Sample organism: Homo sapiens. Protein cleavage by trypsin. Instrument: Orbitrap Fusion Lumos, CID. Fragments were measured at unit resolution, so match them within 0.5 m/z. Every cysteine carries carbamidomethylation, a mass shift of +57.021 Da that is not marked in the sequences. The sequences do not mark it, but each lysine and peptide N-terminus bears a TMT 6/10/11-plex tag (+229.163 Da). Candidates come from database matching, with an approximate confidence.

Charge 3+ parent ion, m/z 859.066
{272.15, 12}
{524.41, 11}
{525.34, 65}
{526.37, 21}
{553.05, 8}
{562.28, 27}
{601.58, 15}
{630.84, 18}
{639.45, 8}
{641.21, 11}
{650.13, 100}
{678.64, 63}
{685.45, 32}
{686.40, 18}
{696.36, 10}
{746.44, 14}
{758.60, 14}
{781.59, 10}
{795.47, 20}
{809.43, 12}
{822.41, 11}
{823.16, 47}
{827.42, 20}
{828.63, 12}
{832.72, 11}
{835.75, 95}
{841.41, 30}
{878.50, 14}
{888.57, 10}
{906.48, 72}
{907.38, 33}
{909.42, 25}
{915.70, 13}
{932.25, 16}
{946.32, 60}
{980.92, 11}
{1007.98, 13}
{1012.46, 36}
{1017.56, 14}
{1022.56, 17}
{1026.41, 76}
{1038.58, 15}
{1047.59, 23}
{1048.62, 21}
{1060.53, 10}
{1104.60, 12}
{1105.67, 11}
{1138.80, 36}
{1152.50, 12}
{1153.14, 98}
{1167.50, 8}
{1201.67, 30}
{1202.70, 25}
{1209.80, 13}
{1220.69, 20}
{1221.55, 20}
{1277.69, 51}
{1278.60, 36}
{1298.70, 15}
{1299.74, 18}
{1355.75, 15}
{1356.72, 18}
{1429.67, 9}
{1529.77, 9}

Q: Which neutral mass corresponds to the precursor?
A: A neutral mass of 2574.176 Da follows from (m/z − 1.00728) × 3.

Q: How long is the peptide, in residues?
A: 24 amino acid residues.

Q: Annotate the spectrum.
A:
y2+ +PR 272.15
y5+ +PGV 525.34
y6+ +C 685.45
y7+ +H 822.41
y10+ +PGA 1047.59
y10++ 524.41
y11+ +G 1104.60
y11++ 553.05
y12+ +P 1201.67
y12++ 601.58
y13+ +P 1298.70
y13++ 650.13
y14+ +G 1355.75
y14++ 678.64
y15++ +C 758.60
y17++ +PG 835.75
y18++ +C 915.70
b4+ 562.28
b6+ +PS 746.44
b7+ +C 906.48
b9+ +PG 1060.53
b10+ +C 1220.69
b11+ +G 1277.69
b18++ 946.32
b19++ +C 1026.41
b22++ +PGV 1152.50
a7+ 878.50
y5+ iso1 526.37
y6+ iso1 686.40
b7+ iso1 907.38
y11+ iso1 1105.67
y12+ iso1 1202.70
b11+ iso1 1278.60

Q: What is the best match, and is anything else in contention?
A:
* ASSSPSCPGCGPPGPGAHCPGVPR - high, 99%

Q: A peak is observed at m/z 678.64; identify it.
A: The annotation at m/z 678.64 is y14++, which stands for the last 14 residues (GPPGPGAHCPGVPR), charge 2+.

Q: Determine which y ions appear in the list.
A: y2, y5, y6, y7, y10, y11, y12, y13, y14, y15, y17 and y18.

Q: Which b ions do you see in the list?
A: b4, b6, b7, b9, b10, b11, b18, b19 and b22.

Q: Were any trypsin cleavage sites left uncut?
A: The peptide contains none.